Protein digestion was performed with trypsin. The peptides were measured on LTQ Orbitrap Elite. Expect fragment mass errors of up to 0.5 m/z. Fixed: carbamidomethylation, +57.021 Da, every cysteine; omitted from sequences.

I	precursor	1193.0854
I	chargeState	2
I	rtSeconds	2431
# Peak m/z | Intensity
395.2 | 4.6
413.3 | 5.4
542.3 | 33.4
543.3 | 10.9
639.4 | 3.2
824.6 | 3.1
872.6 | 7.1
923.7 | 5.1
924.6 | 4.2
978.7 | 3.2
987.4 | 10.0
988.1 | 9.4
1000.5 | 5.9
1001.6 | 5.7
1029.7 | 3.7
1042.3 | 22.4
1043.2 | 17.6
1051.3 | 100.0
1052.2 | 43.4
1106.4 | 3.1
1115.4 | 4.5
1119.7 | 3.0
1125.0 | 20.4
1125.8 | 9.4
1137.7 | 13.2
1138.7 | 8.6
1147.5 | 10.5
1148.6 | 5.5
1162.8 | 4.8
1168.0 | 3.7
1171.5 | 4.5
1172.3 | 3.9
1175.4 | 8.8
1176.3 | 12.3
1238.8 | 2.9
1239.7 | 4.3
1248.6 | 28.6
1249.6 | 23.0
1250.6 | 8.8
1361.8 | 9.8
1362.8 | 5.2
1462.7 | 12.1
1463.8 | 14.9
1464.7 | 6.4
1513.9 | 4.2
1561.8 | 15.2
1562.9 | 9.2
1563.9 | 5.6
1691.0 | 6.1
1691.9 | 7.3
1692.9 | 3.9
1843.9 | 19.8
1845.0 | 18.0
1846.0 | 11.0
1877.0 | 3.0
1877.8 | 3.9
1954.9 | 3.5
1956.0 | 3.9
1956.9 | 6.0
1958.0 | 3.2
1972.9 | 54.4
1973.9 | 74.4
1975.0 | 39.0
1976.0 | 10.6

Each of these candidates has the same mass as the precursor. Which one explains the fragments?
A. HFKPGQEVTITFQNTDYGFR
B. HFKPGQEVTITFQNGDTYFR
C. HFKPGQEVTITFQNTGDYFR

Candidate A, HFKPGQEVTITFQNTDYGFR.

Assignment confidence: 99%
Matched peaks: {"y4": 542.3, "y7": 872.6, "y8": 1000.5, "y9": 1147.5, "y10": 1248.6, "y11": 1361.8, "y12": 1462.7, "y13": 1561.8, "y17": 1972.9, "y17++": 987.4, "y18++": 1051.3, "y19++": 1125.0, "b3": 413.3, "b7": 824.6, "b10": 1137.7, "b11": 1238.8, "b13": 1513.9, "b16": 1843.9, "y5-H2O": 639.4, "y17-H2O": 1954.9, "b3-H2O": 395.2, "b10-H2O": 1119.7, "y4 isotope": 543.3, "b10 isotope": 1138.7, "y9 isotope": 1148.6, "y10 isotope": 1249.6, "y11 isotope": 1362.8, "y13 isotope": 1562.9, "b16 isotope": 1845.0, "y17 isotope": 1973.9}